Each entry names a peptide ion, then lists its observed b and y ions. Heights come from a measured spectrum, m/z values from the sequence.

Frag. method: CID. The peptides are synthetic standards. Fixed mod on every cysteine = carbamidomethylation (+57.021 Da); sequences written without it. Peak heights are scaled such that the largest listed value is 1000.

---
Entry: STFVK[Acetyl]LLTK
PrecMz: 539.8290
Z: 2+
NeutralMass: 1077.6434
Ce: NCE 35
mz: [189.087,248.160,336.155,361.245,416.252,435.224,445.789,474.329,496.313,605.329,644.434,718.413,743.503,831.497,890.571,932.545]
int: [60,330,100,90,50,130,1000,140,20,100,370,110,300,370,380,120]
ion: ["b2","y2","b3","y3","b7(2+)","b4","y7(2+)","y4","y8(2+)","b5","y5","b6","y6","b7","y7","b8"]

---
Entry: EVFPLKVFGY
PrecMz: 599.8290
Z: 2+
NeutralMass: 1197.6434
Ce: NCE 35
mz: [182.081,229.118,239.103,357.713,376.187,386.171,412.239,485.773,509.292,586.324,613.334,714.419,726.419,813.487,823.471,960.555,970.540,1017.577]
int: [60,130,200,130,140,140,1000,790,10,30,200,10,70,70,930,120,290,70]
ion: ["y1","b2","y2","b6(2+)","b3","y3","y7(2+)","y8(2+)","b9(2+)","b5","y5","b6","y6","b7","y7","b8","y8","b9"]

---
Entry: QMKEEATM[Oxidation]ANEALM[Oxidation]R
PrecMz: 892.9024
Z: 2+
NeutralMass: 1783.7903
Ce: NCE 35
mz: [435.238,506.276,570.263,635.318,640.268,646.286,699.305,717.324,749.361,763.353,805.847,818.371,820.398,828.873,967.434,1068.481,1139.518,1268.561,1279.529,1397.604]
int: [83,125,83,250,42,42,83,42,83,250,42,333,417,1000,83,167,208,125,83,83]
ion: ["y3","y4","y10(2+)","y5","b11(2+)","b5","y12(2+)","b6","y6","y13(2+)","b14(2+)","b7","y7","y14(2+)","y8","y9","y10","y11","b11","y12"]

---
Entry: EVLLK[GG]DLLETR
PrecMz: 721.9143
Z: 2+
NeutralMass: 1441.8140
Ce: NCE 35
mz: [229.118,276.167,342.202,405.209,455.286,494.775,518.293,551.317,584.335,607.859,631.377,657.393,697.424,746.404,812.451,925.535,988.542,1038.619,1101.626,1167.662,1214.710,1268.710]
int: [50,340,100,490,50,120,330,460,100,1000,180,40,210,670,50,100,520,230,170,160,60,60]
ion: ["b2","y2","b3","y3","b4","y7(2+)","y4","y8(2+)","b9(2+)","y9(2+)","y5","y10(2+)","b5","y6","b6","b7","y7","b8","y8","b9","y9","b10"]

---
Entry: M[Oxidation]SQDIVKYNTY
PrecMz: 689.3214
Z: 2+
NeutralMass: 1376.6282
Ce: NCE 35
mz: [235.075,283.129,344.669,363.133,397.172,478.160,491.239,508.258,548.261,560.235,572.288,591.244,598.784,787.398,818.408,900.483,981.471,1015.509,1095.514,1143.568,1196.562]
int: [44,191,44,103,44,177,29,88,118,118,29,515,1000,574,132,103,177,147,323,44,59]
ion: ["b2","y2","y5(2+)","b3","y3","b4","b8(2+)","y8(2+)","b9(2+)","y4","y9(2+)","b5","b10(2+)","y6","b7","y7","b8","y8","b9","y9","b10"]

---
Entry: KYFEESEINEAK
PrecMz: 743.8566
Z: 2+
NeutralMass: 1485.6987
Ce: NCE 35
mz: [218.150,292.166,347.193,439.234,461.235,513.743,568.277,570.764,574.320,598.278,635.285,670.804,679.809,697.319,703.362,784.351,790.394,913.394,919.437,1026.478,1048.479,1140.521,1195.548,1269.563,1340.600,1358.611]
int: [40,110,30,80,130,20,90,50,210,40,90,40,140,150,150,60,450,190,440,260,500,110,1000,410,300,880]
ion: ["y2","b2","y3","b3","y4","b8(2+)","b4","b9(2+)","y5","y10(2+)","b10(2+)","b11(2+)","y11(2+)","b5","y6","b6","y7","b7","y8","b8","y9","b9","y10","b10","b11","y11"]